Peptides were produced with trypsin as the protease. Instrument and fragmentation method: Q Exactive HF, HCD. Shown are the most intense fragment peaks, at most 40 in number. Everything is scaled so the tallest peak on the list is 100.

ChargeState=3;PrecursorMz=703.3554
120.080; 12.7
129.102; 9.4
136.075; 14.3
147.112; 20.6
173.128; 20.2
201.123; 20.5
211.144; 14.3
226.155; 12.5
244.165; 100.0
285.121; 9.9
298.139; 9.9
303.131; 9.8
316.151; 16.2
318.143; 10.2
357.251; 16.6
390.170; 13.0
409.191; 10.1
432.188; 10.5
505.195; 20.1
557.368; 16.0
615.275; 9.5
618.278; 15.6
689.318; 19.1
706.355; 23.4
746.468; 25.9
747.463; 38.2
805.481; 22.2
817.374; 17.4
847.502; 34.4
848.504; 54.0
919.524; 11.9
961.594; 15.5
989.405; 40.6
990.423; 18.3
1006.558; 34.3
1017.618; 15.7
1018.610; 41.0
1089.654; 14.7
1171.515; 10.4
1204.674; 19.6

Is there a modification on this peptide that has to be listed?
Modifications to report: none.

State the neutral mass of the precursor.
Computed: 2107.044 Da. Method: (m/z − 1.00728) × 3.

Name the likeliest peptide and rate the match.
LPYEDAQDGISNTFSIIPK
Estimated probability: 98%

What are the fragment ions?
y1 (147.11) | y2 (244.17) | y3 (357.25) | y5 (557.37) | y7 (805.48) | y8 (919.52) | y9 (1006.56) | b2 (211.14) | b5 (618.28) | b6 (689.32) | b7 (817.37) | y1-H2O (129.10) | y2-H2O (226.16) | b11-H2O (1171.52) | internal-IS-CO (173.13) | internal-IS (201.12) | internal-SNT-H2O (285.12) | internal-SNT (303.13) | internal-PYED (505.20) | Imm-F (120.08) | Imm-Y (136.08)

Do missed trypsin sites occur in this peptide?
No site was missed.

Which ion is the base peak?
The ion observed at m/z 244.165 is y2. It represents the last 2 residues (PK), charge 1+.

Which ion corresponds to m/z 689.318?
m/z 689.318 is b6: the first 6 residues (LPYEDA), charge 1+.